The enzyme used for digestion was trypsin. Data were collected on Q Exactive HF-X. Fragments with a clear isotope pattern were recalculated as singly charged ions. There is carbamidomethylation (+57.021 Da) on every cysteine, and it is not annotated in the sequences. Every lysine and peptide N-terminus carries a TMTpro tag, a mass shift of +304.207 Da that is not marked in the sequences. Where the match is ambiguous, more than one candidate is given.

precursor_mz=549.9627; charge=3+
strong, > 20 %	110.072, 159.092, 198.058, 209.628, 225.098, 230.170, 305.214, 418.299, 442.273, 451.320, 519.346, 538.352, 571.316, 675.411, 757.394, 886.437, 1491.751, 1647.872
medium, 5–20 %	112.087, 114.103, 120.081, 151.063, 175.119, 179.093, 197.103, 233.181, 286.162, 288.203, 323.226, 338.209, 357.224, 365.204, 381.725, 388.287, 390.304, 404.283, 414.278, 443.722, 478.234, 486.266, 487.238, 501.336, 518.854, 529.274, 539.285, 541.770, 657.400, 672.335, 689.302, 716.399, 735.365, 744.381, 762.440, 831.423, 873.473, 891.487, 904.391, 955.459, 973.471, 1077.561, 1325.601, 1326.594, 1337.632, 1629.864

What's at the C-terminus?
Residue: lysine (K).

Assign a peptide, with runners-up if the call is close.
HEWESHSK
Match confidence: 0.99

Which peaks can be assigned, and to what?
Imm-H 110.072, y2 538.352, b2 571.316, y1 451.320, b4 886.437, parent 1647.872, b1 442.273, Imm-W 159.092, b3 757.394, tag ion 305.214, y3 675.411, internal SH 225.098, y4 762.440, b5 973.471, y3(2+) 338.209, b5-H2O 955.459, y3-H2O 657.400, b4(2+) 443.722, internal SH-CO 197.103, a1 414.278, y5 891.487, b2(2+) 286.162, y5-H2O 873.473, y4(2+) 381.725, y6 1077.561, b5-H2O(2+) 478.234, y6(2+) 539.285, b5(2+) 487.238

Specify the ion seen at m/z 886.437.
The ion observed at m/z 886.437 is b4. It represents the first 4 residues (HEWE), charge 1+.

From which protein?
Spectrin beta chain, non-erythrocytic 1-like (LOC103061397, A0A9F2R9Q0), residues 68 to 75.

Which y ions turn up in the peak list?
y1, y2, y3, y4, y5 and y6.

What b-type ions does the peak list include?
b1, b2, b3, b4 and b5.